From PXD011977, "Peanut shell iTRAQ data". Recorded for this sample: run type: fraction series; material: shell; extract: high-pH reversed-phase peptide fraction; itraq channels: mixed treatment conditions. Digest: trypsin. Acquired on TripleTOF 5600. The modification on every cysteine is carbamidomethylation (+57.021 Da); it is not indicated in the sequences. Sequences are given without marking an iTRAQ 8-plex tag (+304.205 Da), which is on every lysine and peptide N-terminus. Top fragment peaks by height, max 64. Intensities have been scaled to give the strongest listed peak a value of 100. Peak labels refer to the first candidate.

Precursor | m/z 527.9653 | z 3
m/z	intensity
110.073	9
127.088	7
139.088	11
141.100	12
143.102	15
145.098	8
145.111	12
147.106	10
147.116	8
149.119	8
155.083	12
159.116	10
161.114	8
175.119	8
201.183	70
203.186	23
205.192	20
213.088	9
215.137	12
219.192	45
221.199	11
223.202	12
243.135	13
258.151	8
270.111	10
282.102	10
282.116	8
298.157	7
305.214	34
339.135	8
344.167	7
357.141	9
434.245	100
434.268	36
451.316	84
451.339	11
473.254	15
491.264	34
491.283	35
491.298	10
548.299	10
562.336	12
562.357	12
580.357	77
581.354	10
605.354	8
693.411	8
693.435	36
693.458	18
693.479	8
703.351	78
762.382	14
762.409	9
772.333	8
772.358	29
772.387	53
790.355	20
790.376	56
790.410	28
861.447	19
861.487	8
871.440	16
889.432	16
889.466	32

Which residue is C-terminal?
It is lysine (K).

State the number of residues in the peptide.
9 residues long.

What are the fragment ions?
451.32 (y1+ +K) | 580.36 (y2+ +E) | 693.44 (y3+ +L) | 434.25 (b1+ +E) | 491.28 (b2+ +G) | 703.35 (b4+ +PD) | 790.38 (b5+ +S) | 889.47 (b6+ +V) | 562.36 (y2-H2O+) | 772.39 (b5-H2O+) | 871.44 (b6-H2O+) | 357.14 (internal GPDS)

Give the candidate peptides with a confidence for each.
EGPDSVLEK
P(correct): 99%

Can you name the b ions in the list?
b1, b2, b4, b5 and b6.

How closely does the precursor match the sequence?
theoretical_mz=527.9696; error=-8.2 ppm.